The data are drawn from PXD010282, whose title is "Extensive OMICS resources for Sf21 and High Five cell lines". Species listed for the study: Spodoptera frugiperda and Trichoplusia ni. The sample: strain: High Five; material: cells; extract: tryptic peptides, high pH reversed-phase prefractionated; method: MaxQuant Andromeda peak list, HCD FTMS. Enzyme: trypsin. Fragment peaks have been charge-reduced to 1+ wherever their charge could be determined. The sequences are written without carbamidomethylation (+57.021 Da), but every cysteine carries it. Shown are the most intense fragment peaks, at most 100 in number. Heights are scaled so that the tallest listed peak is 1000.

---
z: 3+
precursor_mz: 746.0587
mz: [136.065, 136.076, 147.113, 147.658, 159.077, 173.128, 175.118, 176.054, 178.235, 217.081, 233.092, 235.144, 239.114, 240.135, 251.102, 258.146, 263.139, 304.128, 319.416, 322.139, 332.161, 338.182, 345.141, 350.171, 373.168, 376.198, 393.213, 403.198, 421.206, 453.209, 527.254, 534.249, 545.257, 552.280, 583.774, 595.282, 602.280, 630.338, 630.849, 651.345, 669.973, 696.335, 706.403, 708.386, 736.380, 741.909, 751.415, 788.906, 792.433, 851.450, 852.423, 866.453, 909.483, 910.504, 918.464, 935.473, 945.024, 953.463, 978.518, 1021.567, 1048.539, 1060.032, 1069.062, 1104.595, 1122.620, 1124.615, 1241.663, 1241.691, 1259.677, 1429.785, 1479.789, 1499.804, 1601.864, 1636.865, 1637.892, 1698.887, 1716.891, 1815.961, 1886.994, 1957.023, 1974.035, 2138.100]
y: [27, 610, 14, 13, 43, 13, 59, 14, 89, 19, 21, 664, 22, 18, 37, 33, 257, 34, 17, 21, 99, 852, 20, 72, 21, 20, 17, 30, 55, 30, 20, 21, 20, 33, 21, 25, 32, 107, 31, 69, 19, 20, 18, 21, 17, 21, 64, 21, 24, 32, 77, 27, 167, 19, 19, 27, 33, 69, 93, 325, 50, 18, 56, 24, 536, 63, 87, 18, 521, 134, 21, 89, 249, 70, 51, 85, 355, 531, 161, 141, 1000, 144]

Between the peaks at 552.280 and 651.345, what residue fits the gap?
Gap 99.065: valine (V), residue mass 99.068.

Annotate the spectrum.
y1 +R 175.118
y2 +Y 338.182
y3 +D 453.209
y4 +V 552.280
y5 +V 651.345
y9 1021.567
y10 +T 1122.620
y11 +H 1259.677
y11 2+ 630.338
y13 +GL 1429.785
y15 +TA 1601.864
y16 +D 1716.891
y17 +V 1815.961
y18 +A 1886.994
y19 +S 1974.035
y20 2+ +Y 1069.062
b2 +VY 263.139
b3 +S 350.171
b4 +A 421.206
y10-H2O 1104.595
y11-H2O 1241.663
y14-H2O 2+ 741.909
y15-H2O 2+ 792.433
y16-H2O 1698.887
y19-NH3 1957.023
y19-H2O 2+ 978.518
y20-H2O 2+ 1060.032
b3-H2O 332.161
b4-H2O 403.198
a2 235.144
a4 393.213
internal SA 159.077
internal DT 217.081
internal YS-H2O 233.092
internal HT 239.114
internal SAV-H2O 240.135
internal YS 251.102
internal SAV 258.146
internal YSA-H2O 304.128
internal YSA 322.139
internal DTAG 345.141
internal SAVD 373.168
imm Y 136.076

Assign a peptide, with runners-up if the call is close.
VYSAVDTAGLHTLGTVVVDYR
Confidence in the match: confident, 99%
Competing matches: none

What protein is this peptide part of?
Clustered mitochondria protein homolog (LOC118269190, A0A9R0D4P0, Spodoptera frugiperda), residues 727 to 747 (not unique: other genes encoding it, 2).

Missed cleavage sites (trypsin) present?
There are none.